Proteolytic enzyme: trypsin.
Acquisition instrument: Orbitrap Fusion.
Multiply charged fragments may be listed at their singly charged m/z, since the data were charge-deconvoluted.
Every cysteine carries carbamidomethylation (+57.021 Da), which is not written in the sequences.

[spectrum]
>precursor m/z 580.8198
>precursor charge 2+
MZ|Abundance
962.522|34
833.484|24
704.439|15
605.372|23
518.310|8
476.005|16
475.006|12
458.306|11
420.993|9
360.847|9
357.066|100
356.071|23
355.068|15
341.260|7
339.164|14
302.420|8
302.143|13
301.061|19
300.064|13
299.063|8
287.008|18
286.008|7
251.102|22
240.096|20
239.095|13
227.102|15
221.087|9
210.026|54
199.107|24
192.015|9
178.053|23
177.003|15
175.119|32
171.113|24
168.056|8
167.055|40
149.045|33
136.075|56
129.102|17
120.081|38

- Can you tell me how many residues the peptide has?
  The peptide is 10 residues long.

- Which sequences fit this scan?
  TPEEVFAVLR
Estimated confidence: 0.99

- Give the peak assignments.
  175.12 is y1, 458.31 is y4, 605.37 is y5, 704.44 is y6, 833.48 is y7, 962.52 is y8, 199.11 is b2, 171.11 is a2, 120.08 is imm F

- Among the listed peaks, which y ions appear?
  y1, y4, y5, y6, y7 and y8.

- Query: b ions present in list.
  b2.

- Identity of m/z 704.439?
  m/z 704.439 represents y6, namely the last 6 residues (VFAVLR), charge 1+.

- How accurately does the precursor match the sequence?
  theoretical_mz=580.8191; error=+1.1 ppm.